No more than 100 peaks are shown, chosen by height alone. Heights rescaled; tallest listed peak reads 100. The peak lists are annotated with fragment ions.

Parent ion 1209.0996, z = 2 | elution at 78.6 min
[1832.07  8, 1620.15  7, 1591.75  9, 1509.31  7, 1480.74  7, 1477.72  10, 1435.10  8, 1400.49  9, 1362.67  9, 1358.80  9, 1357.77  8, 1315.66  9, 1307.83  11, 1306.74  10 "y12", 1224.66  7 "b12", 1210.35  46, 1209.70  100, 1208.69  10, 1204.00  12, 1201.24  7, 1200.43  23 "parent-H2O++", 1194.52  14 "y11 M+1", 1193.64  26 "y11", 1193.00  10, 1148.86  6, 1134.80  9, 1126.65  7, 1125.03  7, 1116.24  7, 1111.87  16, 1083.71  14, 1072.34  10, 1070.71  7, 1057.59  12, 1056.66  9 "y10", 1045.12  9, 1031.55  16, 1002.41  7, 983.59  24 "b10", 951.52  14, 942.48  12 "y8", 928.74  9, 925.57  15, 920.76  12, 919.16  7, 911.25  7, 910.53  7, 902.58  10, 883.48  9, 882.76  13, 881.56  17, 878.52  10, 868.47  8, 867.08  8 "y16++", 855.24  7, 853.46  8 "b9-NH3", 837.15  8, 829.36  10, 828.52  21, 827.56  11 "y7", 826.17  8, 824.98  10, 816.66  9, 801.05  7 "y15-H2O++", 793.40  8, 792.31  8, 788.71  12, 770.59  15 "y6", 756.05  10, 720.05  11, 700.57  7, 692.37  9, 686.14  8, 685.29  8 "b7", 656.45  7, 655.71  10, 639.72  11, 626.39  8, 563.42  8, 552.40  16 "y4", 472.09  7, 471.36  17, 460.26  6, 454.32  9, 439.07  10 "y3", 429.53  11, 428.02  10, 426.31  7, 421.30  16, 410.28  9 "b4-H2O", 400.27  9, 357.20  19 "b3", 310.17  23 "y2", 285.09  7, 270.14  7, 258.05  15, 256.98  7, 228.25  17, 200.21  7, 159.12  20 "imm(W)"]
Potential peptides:
1) VAWAAADNALQIHGGN[Deamidated]GFALEYK (confidence 0.95)
Modified residues: deamidation on N16 | Chemical formula: C110H161N29O33 | Theoretical neutral mass: 2416.1812 Da | Share of listed intensity explained: 24% | Bond coverage: 12 of 22 | Observed mass: 2416.185 Da | Order not fixed by the main ion series: V1-W3, A4-D7, N8-L10, F18-A19, Y22-K23

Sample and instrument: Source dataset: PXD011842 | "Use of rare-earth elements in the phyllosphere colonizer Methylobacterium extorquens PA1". The sample comes from Methylorubrum extorquens PA1. Conditions of this sample: strain: PA1; material: bacterial cells. Proteolytic enzyme: trypsin. Instrument: Orbitrap Fusion, HCD. Fragment masses are of low resolution, good to about 0.5 m/z.